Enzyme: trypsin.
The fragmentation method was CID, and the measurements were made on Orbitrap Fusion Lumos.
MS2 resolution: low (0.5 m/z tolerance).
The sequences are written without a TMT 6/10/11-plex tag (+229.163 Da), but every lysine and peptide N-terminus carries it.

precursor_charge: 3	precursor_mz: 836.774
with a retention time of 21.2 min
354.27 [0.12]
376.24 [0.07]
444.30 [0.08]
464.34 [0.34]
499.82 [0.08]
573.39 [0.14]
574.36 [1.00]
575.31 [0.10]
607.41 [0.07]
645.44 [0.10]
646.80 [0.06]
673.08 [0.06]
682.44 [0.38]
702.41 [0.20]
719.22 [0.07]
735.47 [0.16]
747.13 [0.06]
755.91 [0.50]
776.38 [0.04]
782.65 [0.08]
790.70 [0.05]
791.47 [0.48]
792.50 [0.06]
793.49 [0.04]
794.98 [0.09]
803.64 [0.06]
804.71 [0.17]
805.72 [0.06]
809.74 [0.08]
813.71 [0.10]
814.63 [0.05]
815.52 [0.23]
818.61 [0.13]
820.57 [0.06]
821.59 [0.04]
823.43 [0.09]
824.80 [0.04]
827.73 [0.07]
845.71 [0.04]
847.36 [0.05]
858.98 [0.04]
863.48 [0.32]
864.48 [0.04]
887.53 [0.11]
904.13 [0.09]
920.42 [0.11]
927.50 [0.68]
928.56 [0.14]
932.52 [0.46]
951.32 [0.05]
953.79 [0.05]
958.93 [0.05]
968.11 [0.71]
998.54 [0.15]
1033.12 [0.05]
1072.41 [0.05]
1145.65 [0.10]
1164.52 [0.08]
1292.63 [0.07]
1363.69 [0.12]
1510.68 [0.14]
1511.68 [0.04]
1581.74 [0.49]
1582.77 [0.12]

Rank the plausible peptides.
1. TIYQGAGPM(+15.99)QAM(+15.99)APQGAPTK (0.99)

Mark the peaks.
y1	376.24
y3	574.36
y4	645.44
y5	702.41
y7	927.50
y7^2	464.34
y8	998.54
y8^2	499.82
y9	1145.65
y9^2	573.39
y11^2	673.08
y13^2	794.98
y14^2	823.43
y15^2	858.98
y16^2	887.53
y17^2	951.32
y18^2	1033.12
b2	444.30
b3	607.41
b4	735.47
b6	863.48
b7	920.42
b9	1164.52
b10	1292.63
b10^2	646.80
b11	1363.69
b11^2	682.44
b12	1510.68
b12^2	755.91
b13	1581.74
b13^2	791.47
b15^2	904.13
b16^2	932.52
b17^2	968.11
b13-18^2	782.65
b17-18^2	958.93
y3 13C	575.31
b6 13C	864.48
y7 13C	928.56
b12 13C	1511.68
b13 13C	1582.77